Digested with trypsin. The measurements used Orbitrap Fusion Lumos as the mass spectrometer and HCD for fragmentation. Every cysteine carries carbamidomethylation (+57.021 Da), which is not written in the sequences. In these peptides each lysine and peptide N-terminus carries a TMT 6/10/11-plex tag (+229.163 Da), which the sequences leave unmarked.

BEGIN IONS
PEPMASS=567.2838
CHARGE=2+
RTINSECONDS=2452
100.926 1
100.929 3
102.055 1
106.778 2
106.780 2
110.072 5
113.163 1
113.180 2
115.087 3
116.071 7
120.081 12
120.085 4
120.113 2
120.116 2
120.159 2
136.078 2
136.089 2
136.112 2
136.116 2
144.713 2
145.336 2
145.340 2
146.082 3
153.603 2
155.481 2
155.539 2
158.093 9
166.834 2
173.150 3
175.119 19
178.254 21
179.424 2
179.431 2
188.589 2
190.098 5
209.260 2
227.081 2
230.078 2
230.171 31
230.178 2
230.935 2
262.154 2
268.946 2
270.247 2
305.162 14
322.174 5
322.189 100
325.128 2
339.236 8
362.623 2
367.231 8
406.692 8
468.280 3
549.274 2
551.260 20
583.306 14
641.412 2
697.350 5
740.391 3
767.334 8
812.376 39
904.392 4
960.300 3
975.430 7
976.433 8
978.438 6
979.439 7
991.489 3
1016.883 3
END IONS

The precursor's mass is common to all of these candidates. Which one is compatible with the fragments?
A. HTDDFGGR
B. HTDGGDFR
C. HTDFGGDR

The answer is B, HTDGGDFR.

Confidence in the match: confident
Assignments:
110.072  H immonium
120.081  F immonium
158.093  y1-17
175.119  y1
230.078  internal DGG
230.171  cleaved tag
305.162  y2-17
322.189  y2
339.236  a1
367.231  b1
406.692  b6^2
468.280  b2
551.260  y5
583.306  b3
697.350  b5
767.334  y7
812.376  b6